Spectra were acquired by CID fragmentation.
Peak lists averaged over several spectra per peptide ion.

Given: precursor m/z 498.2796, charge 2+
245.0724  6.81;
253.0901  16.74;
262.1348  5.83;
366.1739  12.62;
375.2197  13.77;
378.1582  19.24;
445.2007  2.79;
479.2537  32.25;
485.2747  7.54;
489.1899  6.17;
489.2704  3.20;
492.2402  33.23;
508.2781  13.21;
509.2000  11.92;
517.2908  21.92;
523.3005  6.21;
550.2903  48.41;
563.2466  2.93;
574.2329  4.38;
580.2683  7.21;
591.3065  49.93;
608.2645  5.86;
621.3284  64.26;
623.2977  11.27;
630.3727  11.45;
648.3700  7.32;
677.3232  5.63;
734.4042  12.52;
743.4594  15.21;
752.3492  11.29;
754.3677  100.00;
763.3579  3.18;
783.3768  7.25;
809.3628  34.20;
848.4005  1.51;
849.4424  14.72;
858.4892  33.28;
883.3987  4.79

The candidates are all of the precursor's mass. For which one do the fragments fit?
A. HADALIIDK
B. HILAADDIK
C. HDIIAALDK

C, which is HDIIAALDK.

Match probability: 99%
Interpreted peaks: 621.3284 [b6+]; 550.2903 [b5+]; 858.4892 [y8+]; 479.2537 [b4+]; 517.2908 [y5+]; 253.0901 [b2+]; 743.4594 [y7+]; 849.4424 [b8+]; 375.2197 [y3+]; 366.1739 [b3+]; 734.4042 [b7+]; 630.3727 [y6+]; 262.1348 [y2+]; 489.2704 [parent-H2O++]